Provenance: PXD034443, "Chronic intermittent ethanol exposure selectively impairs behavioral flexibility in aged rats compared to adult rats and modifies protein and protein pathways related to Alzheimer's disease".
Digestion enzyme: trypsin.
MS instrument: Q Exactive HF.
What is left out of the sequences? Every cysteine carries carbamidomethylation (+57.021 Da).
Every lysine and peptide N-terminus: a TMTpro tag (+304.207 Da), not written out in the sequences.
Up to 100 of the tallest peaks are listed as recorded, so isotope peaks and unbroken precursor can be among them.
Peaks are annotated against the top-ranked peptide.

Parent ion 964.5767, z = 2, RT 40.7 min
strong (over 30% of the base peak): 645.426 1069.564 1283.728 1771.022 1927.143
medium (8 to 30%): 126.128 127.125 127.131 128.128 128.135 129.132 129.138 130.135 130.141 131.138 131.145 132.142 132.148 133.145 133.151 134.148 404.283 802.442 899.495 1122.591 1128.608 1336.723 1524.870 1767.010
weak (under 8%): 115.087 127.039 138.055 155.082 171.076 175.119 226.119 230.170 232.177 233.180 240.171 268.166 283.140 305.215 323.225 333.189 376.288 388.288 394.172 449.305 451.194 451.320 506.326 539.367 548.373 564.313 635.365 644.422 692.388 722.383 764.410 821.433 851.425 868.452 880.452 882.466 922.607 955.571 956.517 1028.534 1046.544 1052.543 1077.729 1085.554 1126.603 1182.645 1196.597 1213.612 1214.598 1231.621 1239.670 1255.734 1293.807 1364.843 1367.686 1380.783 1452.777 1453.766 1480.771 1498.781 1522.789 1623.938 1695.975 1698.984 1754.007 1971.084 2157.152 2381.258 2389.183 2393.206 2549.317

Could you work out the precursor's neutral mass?
1927.139 Da, which is the difference m/z − 1.00728 multiplied by 2.

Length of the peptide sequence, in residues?
It contains 9 residues.

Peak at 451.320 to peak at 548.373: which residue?
Subtraction gives 97.053, which matches the residue mass of proline (P) (97.053).

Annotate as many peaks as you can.
126.128: reporter
127.125: reporter
127.131: reporter
128.128: reporter
128.135: reporter
129.132: reporter
129.138: reporter
130.135: reporter
130.141: reporter
131.138: reporter
131.145: reporter
132.142: reporter
132.148: reporter
133.145: reporter
133.151: reporter
134.148: reporter
305.215: whole tag
376.288: a1
404.283: b1
451.320: y1
539.367: y4^2
548.373: y2
564.313: b2
645.426: y3
722.383: b4
851.425: b5
955.571: parent-18^2
1077.729: y4
1255.734: a6
1283.728: b6
1293.807: y6
1364.843: y7
1380.783: b7
1524.870: y8

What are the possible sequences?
{"VCASEKPPK": "99%"}

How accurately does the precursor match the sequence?
The calculated value is m/z 964.5764, and the resulting error is +0.3 ppm.